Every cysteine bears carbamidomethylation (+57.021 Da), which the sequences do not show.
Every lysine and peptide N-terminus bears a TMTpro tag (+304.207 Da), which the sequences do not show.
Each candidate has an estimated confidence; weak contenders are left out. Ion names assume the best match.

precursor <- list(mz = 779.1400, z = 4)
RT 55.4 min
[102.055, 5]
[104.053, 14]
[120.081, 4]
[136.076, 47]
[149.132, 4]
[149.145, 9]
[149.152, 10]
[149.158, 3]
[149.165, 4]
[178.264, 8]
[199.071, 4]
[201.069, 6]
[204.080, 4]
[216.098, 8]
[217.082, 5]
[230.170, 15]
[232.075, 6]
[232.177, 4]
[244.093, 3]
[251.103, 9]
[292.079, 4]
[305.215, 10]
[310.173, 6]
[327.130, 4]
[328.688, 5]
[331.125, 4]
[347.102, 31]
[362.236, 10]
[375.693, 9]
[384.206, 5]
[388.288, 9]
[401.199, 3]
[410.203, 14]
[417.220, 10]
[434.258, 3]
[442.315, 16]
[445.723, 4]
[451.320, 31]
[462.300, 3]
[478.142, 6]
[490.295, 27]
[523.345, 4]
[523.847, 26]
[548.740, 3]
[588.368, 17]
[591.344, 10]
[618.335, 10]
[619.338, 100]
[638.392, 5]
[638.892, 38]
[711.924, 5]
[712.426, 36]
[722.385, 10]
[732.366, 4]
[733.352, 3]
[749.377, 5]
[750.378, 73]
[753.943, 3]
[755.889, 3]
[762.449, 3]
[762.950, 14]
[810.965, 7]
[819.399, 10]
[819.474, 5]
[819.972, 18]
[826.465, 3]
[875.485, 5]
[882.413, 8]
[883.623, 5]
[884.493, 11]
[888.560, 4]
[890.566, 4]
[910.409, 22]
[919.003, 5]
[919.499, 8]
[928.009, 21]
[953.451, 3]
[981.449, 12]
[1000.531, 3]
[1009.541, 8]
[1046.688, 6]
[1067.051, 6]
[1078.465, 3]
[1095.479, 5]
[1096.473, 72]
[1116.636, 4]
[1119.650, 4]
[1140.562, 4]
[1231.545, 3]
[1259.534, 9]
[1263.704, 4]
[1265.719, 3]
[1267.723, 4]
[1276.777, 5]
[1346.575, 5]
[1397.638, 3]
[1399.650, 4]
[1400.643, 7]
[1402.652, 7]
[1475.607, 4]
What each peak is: 451.320: y1 +K, 883.623: y2 +K, 442.315: y2^2+, 1046.688: y3 +Y, 523.847: y3^2+, 588.368: y4^2+ +E, 1276.777: y5 +T, 638.892: y5^2+, 712.426: y6^2+ +F, 762.950: y7^2+ +T, 819.972: y8^2+ +N, 884.493: y9^2+ +E, 928.009: y10^2+ +S, 1009.541: y11^2+ +Y, 1067.051: y12^2+ +D, 362.236: b1 +G, 490.295: b2 +Q, 619.338: b3 +E, 750.378: b4 +M, 910.409: b5 +C, 981.449: b6 +A, 1096.473: b7 +D, 1259.534: b8 +Y, 1346.575: b9 +S, 1475.607: b10 +E, 753.943: y7-18^2+, 810.965: y8-18^2+, 875.485: y9-18^2+, 919.003: y10-18^2+, 919.499: y10-17^2+, 1000.531: y11-18^2+, 732.366: b4-18, 733.352: b4-17, 1078.465: b7-18, 462.300: a2, 591.344: a3, 722.385: a4, 882.413: a5, 953.451: a6, 1231.545: a8, 199.071: internal SE-18, 204.080: internal CA-28, 216.098: internal NT, 217.082: internal SE, 232.075: internal CA, 244.093: internal EN, 251.103: internal YS, 292.079: internal MC, 331.125: internal SEN, 347.102: internal CAD, 478.142: internal MCAD, 826.465: internal TEYK, 102.055: imm. E, 104.053: imm. M, 120.081: imm. F, 136.076: imm. Y, 305.215: whole tag
Proposed peptide: GQEMCADYSENTFTEYKK
Confidence in the match: 0.99
Other candidates: none in contention
PTMs: only the fixed ones
Theoretical neutral mass: 3112.5303 Da
Share of listed intensity explained: 77%
Cleavages seen: 17 of 17
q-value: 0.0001
Protein's organism: Mus musculus
Observed mass: 3112.531 Da

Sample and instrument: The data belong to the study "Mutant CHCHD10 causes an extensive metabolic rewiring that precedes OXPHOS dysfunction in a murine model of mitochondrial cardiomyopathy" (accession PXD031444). Organism of origin: Mus musculus. Recorded for this sample: material: heart. The enzyme used for digestion was trypsin. Fragmentation by HCD; spectra measured on Orbitrap Fusion Lumos.